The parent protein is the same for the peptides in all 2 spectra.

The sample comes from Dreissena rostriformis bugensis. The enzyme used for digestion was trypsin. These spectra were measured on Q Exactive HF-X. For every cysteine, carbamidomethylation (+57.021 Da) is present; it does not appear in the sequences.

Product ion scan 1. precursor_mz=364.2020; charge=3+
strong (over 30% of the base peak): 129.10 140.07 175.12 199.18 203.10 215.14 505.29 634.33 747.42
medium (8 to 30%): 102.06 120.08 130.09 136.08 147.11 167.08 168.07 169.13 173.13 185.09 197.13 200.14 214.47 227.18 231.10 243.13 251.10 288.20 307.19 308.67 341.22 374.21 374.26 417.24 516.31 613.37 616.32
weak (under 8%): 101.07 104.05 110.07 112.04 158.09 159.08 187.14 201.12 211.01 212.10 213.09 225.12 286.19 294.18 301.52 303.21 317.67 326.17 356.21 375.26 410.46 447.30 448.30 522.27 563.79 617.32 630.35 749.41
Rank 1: TELLEMAKR (prob. 0.99)
Marked peaks: {"102.06": "Imm-E", "104.05": "Imm-M", "158.09": "y1-17", "175.12": "y1", "199.18": "internal-LL-28", "200.14": "internal-AK", "203.10": "a2", "213.09": "b2-18", "215.14": "internal-EL-28", "225.12": "internal-EL-18", "227.18": "internal-LL", "231.10": "b2", "243.13": "internal-EL", "286.19": "y2-17", "303.21": "y2", "308.67": "y5-18^2+", "317.67": "y5^2+", "326.17": "b3-18", "374.21": "y6^2+", "505.29": "y4", "616.32": "y5-18", "634.33": "y5", "747.42": "y6"}

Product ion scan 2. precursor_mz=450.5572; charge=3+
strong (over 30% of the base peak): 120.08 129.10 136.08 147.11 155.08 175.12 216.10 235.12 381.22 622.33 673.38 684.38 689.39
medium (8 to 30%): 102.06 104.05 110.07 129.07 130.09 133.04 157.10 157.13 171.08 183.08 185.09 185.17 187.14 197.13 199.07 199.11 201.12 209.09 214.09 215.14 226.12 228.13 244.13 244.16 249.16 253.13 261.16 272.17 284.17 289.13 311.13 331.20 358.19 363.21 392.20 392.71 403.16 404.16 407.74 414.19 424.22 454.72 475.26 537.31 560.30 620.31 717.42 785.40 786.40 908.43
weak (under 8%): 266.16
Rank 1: QAEICKDIMNK (prob. 0.99)
Marked peaks: {"102.06": "Imm-E", "104.05": "Imm-M", "129.10": "y1-18", "130.09": "y1-17", "133.04": "Imm-C(cam)", "147.11": "y1", "183.08": "b2-17", "244.13": "y2-17", "261.16": "y2", "311.13": "b3-18", "392.20": "y3", "414.19": "b7-18^2+", "424.22": "b4-18", "454.72": "y7^2+", "620.31": "y5", "908.43": "y7"}

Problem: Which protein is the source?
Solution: K Homology domain-containing protein (DPMN_129122, A0A9D4H8G3, Dreissena polymorpha).

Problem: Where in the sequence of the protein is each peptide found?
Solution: QAEICKDIMNK (22-32), TELLEMAKR (417-425).

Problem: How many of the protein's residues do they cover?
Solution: Residue count: 20 covered of 1188 total (2%).